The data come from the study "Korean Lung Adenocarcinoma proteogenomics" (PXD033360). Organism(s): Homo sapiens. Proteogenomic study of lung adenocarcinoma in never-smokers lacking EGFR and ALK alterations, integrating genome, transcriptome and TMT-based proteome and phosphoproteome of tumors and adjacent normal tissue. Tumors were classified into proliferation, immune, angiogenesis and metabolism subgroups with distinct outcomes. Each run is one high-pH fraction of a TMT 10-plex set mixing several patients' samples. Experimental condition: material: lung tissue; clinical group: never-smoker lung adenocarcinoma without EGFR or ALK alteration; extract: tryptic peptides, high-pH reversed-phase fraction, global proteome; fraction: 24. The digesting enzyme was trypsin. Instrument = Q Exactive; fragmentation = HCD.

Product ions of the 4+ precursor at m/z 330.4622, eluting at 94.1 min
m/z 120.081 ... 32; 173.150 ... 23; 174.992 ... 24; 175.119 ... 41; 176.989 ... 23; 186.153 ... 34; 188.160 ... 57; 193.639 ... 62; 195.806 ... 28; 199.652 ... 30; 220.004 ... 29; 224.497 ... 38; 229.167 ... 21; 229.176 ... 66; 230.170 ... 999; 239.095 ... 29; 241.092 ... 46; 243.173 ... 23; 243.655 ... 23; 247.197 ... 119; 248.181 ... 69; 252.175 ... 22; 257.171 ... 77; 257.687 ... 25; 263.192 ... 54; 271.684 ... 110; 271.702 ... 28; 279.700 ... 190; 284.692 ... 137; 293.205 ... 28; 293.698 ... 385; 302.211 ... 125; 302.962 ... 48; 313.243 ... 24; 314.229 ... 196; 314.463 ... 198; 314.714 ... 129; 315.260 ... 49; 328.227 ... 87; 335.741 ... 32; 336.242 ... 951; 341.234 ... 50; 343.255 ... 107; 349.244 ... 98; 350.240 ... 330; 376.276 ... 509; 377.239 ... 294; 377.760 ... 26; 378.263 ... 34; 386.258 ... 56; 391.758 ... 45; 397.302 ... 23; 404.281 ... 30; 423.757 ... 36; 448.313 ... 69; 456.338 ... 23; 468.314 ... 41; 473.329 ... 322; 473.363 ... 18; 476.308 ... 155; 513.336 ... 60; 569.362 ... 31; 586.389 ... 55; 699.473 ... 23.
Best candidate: (tmt)-RVTIM(ox)PK(tmt) (99%)
Chemical formula: C53[13C]8H109N13[15N]2O14S; Error: -0.9 ppm; Share of listed intensity explained: 47%; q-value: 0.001; Neutral mass: 1317.820 Da; Stretches of unproven order: none
Fragment ions: 230.170 = tag ion, 376.276 = y(1), 293.698 = b(3)(2+), 350.240 = b(4)(2+), 473.329 = y(2), 314.463 = p-CH4SO(4+), 284.692 = b(3)-H2O(2+), 314.714 = p-CH4SO(4+) isotope, 193.639 = b(1)(2+), 586.389 = b(3), 341.234 = b(4)-H2O(2+), 468.314 = b(2)-NH3, 423.757 = b(5)(2+), 569.362 = b(3)-NH3, 699.473 = b(4), 243.173 = b(2)(2+)